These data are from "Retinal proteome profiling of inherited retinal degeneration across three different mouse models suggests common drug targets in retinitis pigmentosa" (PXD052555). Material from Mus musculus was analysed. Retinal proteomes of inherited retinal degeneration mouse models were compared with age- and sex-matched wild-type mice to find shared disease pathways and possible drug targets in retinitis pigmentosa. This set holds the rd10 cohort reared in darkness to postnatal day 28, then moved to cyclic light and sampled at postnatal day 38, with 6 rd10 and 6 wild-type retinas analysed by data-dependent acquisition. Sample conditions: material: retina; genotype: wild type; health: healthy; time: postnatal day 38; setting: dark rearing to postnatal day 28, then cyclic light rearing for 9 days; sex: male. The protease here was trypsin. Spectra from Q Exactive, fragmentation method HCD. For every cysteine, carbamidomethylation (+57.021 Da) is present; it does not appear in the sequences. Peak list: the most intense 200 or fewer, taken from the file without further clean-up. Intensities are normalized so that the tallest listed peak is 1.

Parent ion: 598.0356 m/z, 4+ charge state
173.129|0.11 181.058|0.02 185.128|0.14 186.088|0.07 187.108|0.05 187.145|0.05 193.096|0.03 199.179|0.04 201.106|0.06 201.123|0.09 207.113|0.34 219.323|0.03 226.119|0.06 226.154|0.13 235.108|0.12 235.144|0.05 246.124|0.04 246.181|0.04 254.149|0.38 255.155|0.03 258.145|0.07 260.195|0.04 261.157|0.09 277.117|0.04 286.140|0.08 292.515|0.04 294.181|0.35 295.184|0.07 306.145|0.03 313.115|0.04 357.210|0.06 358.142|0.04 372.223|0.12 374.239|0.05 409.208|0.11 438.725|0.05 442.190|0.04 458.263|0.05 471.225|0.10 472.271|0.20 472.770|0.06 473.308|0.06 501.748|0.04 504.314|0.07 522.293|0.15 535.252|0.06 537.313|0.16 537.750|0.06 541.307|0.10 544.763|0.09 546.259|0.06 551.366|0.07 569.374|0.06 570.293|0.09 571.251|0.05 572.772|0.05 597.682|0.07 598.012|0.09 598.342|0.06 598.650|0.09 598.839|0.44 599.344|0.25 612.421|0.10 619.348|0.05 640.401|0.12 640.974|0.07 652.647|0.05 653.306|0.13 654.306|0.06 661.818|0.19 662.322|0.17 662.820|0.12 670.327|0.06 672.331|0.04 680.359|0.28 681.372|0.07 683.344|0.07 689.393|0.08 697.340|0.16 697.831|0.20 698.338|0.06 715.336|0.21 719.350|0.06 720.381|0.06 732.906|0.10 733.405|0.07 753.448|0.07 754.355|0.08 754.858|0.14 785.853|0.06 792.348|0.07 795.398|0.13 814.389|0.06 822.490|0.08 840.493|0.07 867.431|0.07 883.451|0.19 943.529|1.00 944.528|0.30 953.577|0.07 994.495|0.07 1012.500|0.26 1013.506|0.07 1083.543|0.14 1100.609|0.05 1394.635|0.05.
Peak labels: y2 +FK (294.181), y3 +D (409.208), y4 +L (522.293), y6 +GT (680.359), y7 +D (795.398), y17+++ (652.647), b2 +AY (235.108), b3 +A (306.145), b5++ +QH (286.140), b6 +V (670.327), b11++ (661.818), b12++ +A (697.340), b13++ +N (754.355), b6-NH3 (653.306), a2 (207.113), y2 isotope (295.184), b6-NH3 isotope (654.306), b11++ isotope (662.322), b11++ 2nd isotope (662.820), b13++ isotope (754.858)
Leading candidate: AYAQHVFRSFDANSDGTLDFK
P(correct): 99%
Mods: none | Formula: C107H153N29O34 | Error: -0.1 ppm | Cleavages seen: 13 of 20 | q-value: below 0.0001 | Protein's organism: Mus musculus | Precursor neutral mass: 2388.113 Da